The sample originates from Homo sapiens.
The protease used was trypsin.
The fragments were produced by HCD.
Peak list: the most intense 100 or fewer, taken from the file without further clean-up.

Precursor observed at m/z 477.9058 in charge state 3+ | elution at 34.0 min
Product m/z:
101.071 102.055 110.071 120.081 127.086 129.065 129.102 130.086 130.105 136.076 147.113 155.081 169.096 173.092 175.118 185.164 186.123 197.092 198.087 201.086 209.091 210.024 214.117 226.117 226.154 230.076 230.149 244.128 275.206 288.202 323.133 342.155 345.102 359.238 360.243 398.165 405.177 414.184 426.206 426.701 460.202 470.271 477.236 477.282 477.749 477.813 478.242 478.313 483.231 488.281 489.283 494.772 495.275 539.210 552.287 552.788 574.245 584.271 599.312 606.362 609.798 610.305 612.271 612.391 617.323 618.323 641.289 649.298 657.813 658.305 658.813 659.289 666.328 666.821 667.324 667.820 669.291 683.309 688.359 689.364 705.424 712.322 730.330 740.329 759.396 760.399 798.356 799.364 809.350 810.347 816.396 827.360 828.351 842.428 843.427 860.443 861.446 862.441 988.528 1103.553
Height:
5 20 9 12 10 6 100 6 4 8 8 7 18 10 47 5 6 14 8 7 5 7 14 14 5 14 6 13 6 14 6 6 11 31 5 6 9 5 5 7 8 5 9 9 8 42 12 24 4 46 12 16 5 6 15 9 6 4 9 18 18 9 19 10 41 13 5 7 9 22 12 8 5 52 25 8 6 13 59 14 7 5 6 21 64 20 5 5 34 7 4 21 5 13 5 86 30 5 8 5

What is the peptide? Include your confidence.
  VNDN[Deamidated]KTAAEEALR (0.99)

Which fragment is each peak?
{"102.055": "immonium E", "155.081": "int TA-H2O", "173.092": "int TA", "175.118": "y1", "186.123": "a2", "197.092": "b2-NH3", "201.086": "int AE", "214.117": "b2", "230.076": "int ND", "230.149": "int KT", "244.128": "int N[Deamidated]K", "288.202": "y2", "345.102": "int NDN[Deamidated]", "359.238": "y3", "360.243": "y3 isotope", "460.202": "int DN[Deamidated]KT", "470.271": "y4-H2O", "488.281": "y4", "489.283": "y4 isotope", "494.772": "y9++", "495.275": "y9++ isotope", "552.287": "y10++", "552.788": "y10++ isotope", "599.312": "y5-H2O", "609.798": "y11++", "610.305": "y11++ isotope", "617.323": "y5", "618.323": "y5 isotope", "657.813": "y12-H2O++", "658.305": "y12-NH3++", "658.813": "y12-NH3++ isotope", "666.821": "y12++", "667.324": "y12++ isotope", "667.820": "y12++ 2nd isotope", "688.359": "y6", "689.364": "y6 isotope", "759.396": "y7", "760.399": "y7 isotope", "798.356": "b8-NH3", "799.364": "b8-NH3 isotope", "842.428": "y8-H2O", "843.427": "y8-H2O isotope", "860.443": "y8", "861.446": "y8 isotope", "862.441": "y8 2nd isotope"}